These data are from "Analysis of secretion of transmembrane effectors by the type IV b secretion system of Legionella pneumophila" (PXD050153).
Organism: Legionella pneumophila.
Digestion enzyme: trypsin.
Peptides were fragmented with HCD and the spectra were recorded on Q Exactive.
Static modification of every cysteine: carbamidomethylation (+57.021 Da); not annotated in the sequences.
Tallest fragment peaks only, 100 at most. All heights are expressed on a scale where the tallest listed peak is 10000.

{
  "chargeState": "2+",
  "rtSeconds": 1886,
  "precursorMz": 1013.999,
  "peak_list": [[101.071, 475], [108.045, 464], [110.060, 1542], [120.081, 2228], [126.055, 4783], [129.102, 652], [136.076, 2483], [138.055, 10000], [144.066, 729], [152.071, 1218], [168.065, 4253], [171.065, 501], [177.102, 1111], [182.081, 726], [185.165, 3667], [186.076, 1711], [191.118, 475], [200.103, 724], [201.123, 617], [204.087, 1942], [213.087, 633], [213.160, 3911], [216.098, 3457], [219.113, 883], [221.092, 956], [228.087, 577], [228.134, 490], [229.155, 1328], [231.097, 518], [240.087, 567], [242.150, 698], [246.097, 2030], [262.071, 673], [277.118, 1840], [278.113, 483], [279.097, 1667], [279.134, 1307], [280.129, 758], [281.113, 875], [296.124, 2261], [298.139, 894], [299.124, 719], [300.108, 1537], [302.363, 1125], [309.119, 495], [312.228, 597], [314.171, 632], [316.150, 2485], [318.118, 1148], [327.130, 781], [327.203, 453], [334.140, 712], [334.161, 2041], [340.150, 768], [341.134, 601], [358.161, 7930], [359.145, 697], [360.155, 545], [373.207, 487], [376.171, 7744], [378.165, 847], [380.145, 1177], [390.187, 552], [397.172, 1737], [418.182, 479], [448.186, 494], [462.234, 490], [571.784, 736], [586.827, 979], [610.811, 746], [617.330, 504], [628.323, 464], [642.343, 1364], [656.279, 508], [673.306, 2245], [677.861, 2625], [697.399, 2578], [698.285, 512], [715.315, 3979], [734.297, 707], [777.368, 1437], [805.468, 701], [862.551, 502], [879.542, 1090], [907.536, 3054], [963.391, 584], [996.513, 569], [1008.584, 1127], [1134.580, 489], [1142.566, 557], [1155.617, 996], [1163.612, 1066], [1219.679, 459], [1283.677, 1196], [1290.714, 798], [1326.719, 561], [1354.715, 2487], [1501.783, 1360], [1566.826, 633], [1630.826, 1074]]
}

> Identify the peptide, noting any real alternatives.
VIVNDRPITM(+15.99)QAFETNY, 99%

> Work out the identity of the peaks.
182.081 y1
296.124 y2
397.172 y3
213.160 b2
312.228 b3
697.399 b6
907.536 b8
1008.584 b9
1155.617 b10
1283.677 b11
642.343 b11^2
1354.715 b12
677.861 b12^2
1501.783 b13
1630.826 b14
278.113 y2-H2O
279.097 y2-NH3
380.145 y3-NH3
1219.679 b11-CH4SO
1290.714 b12-CH4SO
1566.826 b14-CH4SO
185.165 a2
879.542 a8
1326.719 a12
327.203 int(IVN)
360.155 int(FET-H2O)
378.165 int(FET)
448.186 int(TM(+15.99)QA)
101.071 imm. Q
120.081 imm. F
136.076 imm. Y

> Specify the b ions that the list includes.
b2, b3, b6, b8, b9, b10, b11, b12, b13 and b14.

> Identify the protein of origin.
Periplasmic chaperone PpiD (JBJ86_07665, A0AAN5PJ34), residues 44 to 60.

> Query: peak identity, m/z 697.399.
Peak m/z 697.399 -> b6: the first 6 residues (VIVNDR), charge 1+.

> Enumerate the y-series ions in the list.
y1, y2 and y3.